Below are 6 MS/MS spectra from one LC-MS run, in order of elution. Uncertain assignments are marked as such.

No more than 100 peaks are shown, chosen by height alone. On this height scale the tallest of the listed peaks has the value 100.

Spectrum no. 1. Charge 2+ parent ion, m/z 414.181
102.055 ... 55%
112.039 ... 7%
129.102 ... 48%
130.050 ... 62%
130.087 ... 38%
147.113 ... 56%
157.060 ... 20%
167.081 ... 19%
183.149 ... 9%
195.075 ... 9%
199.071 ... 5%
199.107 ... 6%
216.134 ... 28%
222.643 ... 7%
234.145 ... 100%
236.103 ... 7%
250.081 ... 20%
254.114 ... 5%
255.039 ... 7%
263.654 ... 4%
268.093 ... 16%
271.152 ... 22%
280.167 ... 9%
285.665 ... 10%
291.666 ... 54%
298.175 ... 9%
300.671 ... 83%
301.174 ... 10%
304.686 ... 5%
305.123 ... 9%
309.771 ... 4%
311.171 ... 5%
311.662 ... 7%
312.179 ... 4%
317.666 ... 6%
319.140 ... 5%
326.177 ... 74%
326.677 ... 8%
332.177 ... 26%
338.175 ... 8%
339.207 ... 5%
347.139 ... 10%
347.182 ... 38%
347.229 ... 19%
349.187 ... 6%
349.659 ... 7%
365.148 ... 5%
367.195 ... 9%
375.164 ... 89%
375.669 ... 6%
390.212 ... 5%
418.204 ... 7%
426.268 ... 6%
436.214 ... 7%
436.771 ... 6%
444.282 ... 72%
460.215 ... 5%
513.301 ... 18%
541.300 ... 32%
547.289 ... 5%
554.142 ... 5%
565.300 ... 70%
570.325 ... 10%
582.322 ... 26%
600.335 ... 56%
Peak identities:
- y1 +K, 147.113
- y2 +S, 234.145
- y3 +L, 347.229
- y4 +P, 444.282
- y4^2, 222.643
- y6^2 +SS(+79.97), 349.659
- b1 +(+42.01)-S, 130.050
- y1-H2O, 129.102
- y1-NH3, 130.087
- y2-H2O, 216.134
- y4-H2O, 426.268
- y5-H3PO4, 513.301
- y6-H3PO4, 600.335
- y6-H3PO4^2, 300.671
- b2-H2O, 199.071
- a1, 102.055
- internal-SS(+79.97), 255.039
- internal-PLS-H2O, 280.167
- internal-PLS, 298.175
- y6-H3PO4^2 iso1, 301.174
Assignment: (+42.01)-SSS(+79.97)PLSK
Probability: 95%
Modifications: acetylation on the N-terminus and phosphorylation on S3
Bonds covered: 5 of 6

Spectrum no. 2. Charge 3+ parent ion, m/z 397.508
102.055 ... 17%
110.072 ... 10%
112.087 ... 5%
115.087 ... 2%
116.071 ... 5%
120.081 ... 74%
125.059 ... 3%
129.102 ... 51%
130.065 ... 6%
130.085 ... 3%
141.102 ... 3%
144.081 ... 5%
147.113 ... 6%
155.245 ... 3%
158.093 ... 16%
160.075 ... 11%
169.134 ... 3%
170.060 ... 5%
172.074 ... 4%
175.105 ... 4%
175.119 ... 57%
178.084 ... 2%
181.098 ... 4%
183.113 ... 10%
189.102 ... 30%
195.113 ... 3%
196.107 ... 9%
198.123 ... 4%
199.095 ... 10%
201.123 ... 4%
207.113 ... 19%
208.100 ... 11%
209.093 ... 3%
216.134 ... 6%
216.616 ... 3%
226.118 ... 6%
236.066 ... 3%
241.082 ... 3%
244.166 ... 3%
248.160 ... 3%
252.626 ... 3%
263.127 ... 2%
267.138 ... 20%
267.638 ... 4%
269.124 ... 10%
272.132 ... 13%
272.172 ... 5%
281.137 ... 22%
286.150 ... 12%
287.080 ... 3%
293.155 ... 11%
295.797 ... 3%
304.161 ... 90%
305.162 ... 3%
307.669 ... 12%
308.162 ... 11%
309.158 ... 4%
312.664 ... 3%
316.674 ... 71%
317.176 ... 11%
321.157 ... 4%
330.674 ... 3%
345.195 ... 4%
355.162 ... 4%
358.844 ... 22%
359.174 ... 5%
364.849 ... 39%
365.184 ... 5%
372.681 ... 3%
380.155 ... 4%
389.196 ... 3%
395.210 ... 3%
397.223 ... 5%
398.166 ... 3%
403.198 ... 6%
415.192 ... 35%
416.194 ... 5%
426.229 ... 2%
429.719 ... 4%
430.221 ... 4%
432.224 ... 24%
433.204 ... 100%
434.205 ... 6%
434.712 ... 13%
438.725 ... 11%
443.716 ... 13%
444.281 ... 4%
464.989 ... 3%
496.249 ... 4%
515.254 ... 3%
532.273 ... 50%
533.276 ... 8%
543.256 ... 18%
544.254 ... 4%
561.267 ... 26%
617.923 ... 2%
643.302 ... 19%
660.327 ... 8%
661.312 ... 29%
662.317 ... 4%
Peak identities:
- y1 +R, 175.119
- y2 +E, 304.161
- y3 +E, 433.204
- y4 +V, 532.273
- y5 +E, 661.312
- y6^2 +K, 395.210
- y7^2 +S, 438.725
- y1-NH3, 158.093
- y2-H2O, 286.150
- y3-H2O, 415.192
- y3-H2O^2, 208.100
- y5-H2O, 643.302
- y7-H2O^2, 429.719
- b4-H3PO4, 432.224
- b4-H3PO4^2, 216.616
- b5-H3PO4, 561.267
- b5-H3PO4^2, 281.137
- b6-H3PO4^2, 330.674
- a2, 287.080
- precursor-H3PO4^3, 364.849
- internal-SK-H2O, 198.123
- internal-SK, 216.134
- immonium E, 102.055
- immonium R-NH3, 112.087
- immonium F, 120.081
- y2 iso1, 305.162
- precursor-H3PO4^3 iso1, 365.184
- y3-H2O iso1, 416.194
- y7-H2O^2 iso1, 430.221
- y3 iso1, 434.205
- y4 iso1, 533.276
- y5 iso1, 662.317
Assignment: S(+79.97)FSKEVEER
Probability: 90%
Could also be: SFS(+79.97)KEVEER (10%)
Modifications: phosphorylation on S1
Bonds covered: 7 of 8

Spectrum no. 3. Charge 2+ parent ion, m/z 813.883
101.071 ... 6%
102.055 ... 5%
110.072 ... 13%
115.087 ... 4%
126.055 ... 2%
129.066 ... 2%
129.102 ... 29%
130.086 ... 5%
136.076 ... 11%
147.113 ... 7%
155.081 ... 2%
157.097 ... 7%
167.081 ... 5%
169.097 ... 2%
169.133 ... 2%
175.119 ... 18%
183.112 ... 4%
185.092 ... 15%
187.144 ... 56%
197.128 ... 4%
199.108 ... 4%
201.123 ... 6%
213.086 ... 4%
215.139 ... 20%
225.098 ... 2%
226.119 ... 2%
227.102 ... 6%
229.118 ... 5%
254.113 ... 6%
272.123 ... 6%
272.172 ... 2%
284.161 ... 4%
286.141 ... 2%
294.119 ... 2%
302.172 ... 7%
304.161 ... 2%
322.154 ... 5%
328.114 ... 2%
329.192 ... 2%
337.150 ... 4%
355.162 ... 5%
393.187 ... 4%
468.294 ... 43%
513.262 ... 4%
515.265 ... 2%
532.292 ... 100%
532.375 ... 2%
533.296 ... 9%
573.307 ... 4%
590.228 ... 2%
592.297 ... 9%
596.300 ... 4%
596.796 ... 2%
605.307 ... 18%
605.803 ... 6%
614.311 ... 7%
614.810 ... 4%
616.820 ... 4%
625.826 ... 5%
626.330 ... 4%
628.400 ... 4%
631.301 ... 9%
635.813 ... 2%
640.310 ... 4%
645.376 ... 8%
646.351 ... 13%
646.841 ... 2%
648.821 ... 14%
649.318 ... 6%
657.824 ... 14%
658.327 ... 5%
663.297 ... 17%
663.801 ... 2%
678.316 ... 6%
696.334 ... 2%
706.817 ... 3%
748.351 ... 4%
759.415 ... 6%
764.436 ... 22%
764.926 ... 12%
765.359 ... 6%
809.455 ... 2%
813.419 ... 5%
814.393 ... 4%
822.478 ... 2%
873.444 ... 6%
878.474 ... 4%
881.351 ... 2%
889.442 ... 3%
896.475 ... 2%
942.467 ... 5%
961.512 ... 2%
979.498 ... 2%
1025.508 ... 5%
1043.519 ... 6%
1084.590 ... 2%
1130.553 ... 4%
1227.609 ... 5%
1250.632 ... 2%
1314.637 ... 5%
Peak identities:
- y1 +R, 175.119
- y2 +M(+15.99), 322.154
- y4 +PL, 532.292
- y5 +I, 645.376
- y6 +N, 759.415
- y11^2, 663.297
- y12^2 +S, 706.817
- b2 +TI, 215.139
- b3 +S, 302.172
- y4-CH4SO, 468.294
- y4-NH3, 515.265
- y9-H3PO4, 1043.519
- y10-H3PO4, 1130.553
- y11-H3PO4, 1227.609
- y11-H3PO4^2, 614.311
- y11-CH4SO^2, 631.301
- y12-H3PO4, 1314.637
- y12-H3PO4^2, 657.824
- b2-H2O, 197.128
- b3-H2O, 284.161
- a2, 187.144
- internal-SP-CO, 157.097
- internal-SP-H2O, 167.081
- internal-IS-H2O, 183.112
- internal-SP, 185.092
- internal-IS, 201.123
- internal-SPS-H2O, 254.113
- internal-SPS, 272.123
- internal-PST, 286.141
- y4 iso1, 533.296
- y11-H3PO4^2 iso1, 614.810
- y12-H3PO4^2 iso1, 658.327
- y11^2 iso1, 663.801
Assignment: TISPSTS(+79.97)NNIPLM(+15.99)R
Probability: 80%
Could also be: TISPST(+79.97)SNNIPLM(+15.99)R (15%)

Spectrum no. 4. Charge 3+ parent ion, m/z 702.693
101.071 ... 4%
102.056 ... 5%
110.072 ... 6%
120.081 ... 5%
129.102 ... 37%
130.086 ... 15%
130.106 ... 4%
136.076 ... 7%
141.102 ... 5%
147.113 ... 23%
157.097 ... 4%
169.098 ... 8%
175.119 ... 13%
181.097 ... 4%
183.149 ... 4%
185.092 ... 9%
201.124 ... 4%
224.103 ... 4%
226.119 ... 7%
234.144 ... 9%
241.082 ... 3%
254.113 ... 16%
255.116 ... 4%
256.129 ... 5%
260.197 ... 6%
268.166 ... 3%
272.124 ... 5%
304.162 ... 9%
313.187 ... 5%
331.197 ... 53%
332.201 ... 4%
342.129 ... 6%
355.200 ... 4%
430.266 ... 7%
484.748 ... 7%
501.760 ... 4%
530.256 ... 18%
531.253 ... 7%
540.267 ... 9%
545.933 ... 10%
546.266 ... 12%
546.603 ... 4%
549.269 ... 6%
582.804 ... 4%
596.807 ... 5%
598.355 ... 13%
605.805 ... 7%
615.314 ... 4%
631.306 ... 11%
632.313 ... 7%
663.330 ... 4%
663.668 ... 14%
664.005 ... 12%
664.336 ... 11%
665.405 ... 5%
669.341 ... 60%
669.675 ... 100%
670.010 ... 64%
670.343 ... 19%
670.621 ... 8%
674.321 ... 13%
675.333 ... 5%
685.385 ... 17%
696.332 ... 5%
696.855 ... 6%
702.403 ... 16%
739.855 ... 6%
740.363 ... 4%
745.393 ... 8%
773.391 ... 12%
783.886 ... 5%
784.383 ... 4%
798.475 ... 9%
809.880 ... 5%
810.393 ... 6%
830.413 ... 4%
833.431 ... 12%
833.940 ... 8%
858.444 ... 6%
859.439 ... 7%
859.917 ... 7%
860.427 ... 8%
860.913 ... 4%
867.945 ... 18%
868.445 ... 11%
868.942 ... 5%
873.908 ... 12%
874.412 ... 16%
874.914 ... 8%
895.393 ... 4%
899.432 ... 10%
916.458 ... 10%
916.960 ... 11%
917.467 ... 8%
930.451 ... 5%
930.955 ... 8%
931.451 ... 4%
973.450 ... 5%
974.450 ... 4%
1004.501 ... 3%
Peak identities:
- y1 +K, 147.113
- y2 +S, 234.144
- y3 +P, 331.197
- y4 +V, 430.266
- y6 +PA, 598.355
- y7 +S, 685.385
- y8 +L, 798.475
- b6, 546.266
- b7 +Q, 674.321
- b8 +V, 773.391
- b9 +G, 830.413
- y1-H2O, 129.102
- y1-NH3, 130.086
- y3-H2O, 313.187
- y3-H2O^2, 157.097
- b10-H3PO4, 899.432
- b12-H3PO4^2, 549.269
- a8, 745.393
- internal-SPA, 256.129
- internal-PAV, 268.166
- internal-SPAV, 355.200
- immonium Q, 101.071
- y1-H2O iso1, 130.106
- y3 iso1, 332.201
Assignment: SRGGTSQVGS(+79.97)PTLLSPAVPSK
Probability: 98%
Modifications: phosphorylation on S10
Bonds covered: 11 of 20

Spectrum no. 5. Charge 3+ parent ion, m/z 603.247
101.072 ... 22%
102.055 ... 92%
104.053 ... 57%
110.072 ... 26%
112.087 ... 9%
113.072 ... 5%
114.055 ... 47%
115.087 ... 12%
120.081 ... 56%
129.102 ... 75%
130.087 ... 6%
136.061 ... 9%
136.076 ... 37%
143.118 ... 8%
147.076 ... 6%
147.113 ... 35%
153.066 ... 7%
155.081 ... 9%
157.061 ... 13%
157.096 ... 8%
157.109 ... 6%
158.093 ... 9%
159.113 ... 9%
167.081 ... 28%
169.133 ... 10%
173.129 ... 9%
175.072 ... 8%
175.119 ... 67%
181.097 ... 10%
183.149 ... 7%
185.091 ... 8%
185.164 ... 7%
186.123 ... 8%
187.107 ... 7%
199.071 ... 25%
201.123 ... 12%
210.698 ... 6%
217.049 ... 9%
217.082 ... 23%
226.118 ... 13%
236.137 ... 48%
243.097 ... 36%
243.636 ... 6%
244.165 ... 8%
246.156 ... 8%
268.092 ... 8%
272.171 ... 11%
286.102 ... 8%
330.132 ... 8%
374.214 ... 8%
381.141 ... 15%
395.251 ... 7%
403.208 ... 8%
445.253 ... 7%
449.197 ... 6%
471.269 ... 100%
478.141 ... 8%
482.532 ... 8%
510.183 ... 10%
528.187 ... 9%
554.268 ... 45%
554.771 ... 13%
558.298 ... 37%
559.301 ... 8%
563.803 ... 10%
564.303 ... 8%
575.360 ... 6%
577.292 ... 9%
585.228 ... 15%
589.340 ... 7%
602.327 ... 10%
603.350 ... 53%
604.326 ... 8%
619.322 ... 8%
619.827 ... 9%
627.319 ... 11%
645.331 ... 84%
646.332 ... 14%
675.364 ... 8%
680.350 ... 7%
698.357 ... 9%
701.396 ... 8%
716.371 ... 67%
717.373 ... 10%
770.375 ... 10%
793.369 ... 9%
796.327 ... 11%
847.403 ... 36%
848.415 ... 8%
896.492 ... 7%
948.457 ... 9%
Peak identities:
- y1 +R, 175.119
- y3 +AQ, 374.214
- y4 +P, 471.269
- y4^2, 236.137
- y5 +S, 558.298
- y6 +S, 645.331
- y7 +A, 716.371
- y8 +M, 847.403
- y9 +T, 948.457
- b1 +(+42.01)-A, 114.055
- b2 +E, 243.097
- b3 +S, 330.132
- y1-H2O, 157.109
- y1-NH3, 158.093
- y6-H2O, 627.319
- y7-H2O, 698.357
- b5-H3PO4, 528.187
- internal-SS-CO, 147.076
- internal-SS-H2O, 157.061
- internal-SP-CO, 157.096
- internal-SP-H2O, 167.081
- internal-SS, 175.072
- internal-SP, 185.091
- internal-ES-H2O, 199.071
- internal-ES, 217.082
- immonium Q, 101.072
- immonium E, 102.055
- immonium M, 104.053
- immonium R-NH3, 112.087
- immonium F, 120.081
- y5 iso1, 559.301
- y6 iso1, 646.332
- y7 iso1, 717.373
Assignment: (+42.01)-AESS(+79.97)ESFTMASSPAQR
Probability: 50%
Could also be: (+42.01)-AESSES(+79.97)FTMASSPAQR (40%); (+42.01)-AES(+79.97)SESFTMASSPAQR (5%)

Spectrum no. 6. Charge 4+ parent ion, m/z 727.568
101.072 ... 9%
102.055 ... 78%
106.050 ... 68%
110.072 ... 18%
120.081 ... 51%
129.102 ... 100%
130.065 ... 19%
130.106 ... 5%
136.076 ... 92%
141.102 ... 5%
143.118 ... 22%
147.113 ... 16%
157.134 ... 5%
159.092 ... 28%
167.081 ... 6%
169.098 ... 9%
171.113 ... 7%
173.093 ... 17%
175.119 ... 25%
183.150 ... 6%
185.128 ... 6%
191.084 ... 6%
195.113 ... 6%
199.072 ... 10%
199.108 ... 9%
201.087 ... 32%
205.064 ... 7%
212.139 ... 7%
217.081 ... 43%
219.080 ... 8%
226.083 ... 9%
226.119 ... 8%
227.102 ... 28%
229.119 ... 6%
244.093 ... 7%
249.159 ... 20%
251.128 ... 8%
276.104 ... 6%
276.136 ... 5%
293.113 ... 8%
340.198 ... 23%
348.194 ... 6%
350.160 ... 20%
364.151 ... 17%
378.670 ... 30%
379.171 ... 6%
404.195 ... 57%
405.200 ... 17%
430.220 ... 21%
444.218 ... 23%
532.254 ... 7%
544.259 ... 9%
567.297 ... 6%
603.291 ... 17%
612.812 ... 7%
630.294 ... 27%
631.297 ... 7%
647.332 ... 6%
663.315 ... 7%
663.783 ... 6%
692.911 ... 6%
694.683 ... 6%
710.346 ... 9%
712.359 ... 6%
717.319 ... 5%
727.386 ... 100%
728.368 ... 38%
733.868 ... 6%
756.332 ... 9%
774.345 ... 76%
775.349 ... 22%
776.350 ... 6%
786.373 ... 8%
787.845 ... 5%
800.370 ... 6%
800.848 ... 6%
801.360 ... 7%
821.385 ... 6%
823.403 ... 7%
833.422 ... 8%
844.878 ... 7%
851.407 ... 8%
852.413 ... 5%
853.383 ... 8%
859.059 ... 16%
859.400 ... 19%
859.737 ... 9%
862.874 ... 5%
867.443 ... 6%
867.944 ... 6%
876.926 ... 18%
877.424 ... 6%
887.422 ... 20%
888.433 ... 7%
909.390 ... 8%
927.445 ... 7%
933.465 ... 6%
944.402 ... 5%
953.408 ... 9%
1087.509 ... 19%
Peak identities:
- y1 +S, 106.050
- b2 +KM(+15.99), 276.136
- b3^2 +G, 167.081
- b4 +A, 404.195
- b5^2 +P, 251.128
- b6 +E, 630.294
- b7 +S, 717.319
- b8 +G, 774.345
- b9 +L, 887.422
- b9^2, 444.218
- b11 +AE, 1087.509
- b11^2, 544.259
- y2-H2O, 217.081
- b2-CH4SO, 212.139
- b4-CH4SO, 340.198
- b7-H2O^2, 350.160
- b8-CH4SO, 710.346
- b8-H2O, 756.332
- b8-H2O^2, 378.670
- internal-AP-CO, 141.102
- internal-GL-CO, 143.118
- internal-LA-CO, 157.134
- internal-AP, 169.098
- internal-GL, 171.113
- internal-AE-CO, 173.093
- internal-LA, 185.128
- internal-PE-CO, 199.108
- internal-AE, 201.087
- internal-M(+15.99)G, 205.064
- internal-NE-H2O, 226.083
- internal-GAP, 226.119
- internal-PE, 227.102
- internal-NE, 244.093
- internal-EY, 293.113
- internal-AEY, 364.151
- immonium E, 102.055
- immonium H, 110.072
- immonium F, 120.081
- immonium Y, 136.076
- b8-H2O^2 iso1, 379.171
- b4 iso1, 405.200
- b6 iso1, 631.297
- b8 iso1, 775.349
- b8 iso2, 776.350
- b9 iso1, 888.433
Assignment: KM(+15.99)GAPESGLAEYLFDKHTLGDS(+79.97)DNES
Probability: 50%
Could also be: KM(+15.99)GAPESGLAEYLFDKHT(+79.97)LGDSDNES (20%); KM(+15.99)GAPESGLAEY(+79.97)LFDKHTLGDSDNES (20%)

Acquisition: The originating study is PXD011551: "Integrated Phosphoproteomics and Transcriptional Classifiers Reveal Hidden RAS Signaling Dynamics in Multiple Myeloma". Material from Homo sapiens was analysed. Cells lysed in guanidine HCl, trypsin digested, desalted on C18, phosphopeptides enriched by Fe3+-IMAC; nanoLC 3.5 h gradient on C18, Q Exactive Plus, data-dependent HCD, label-free. Recorded for this sample: health: multiple myeloma; strain: MM.1S; extract: phosphopeptide enrichment (Fe3+-IMAC). Cleavage enzyme: trypsin. Instrument: Q Exactive Plus; fragmentation: HCD.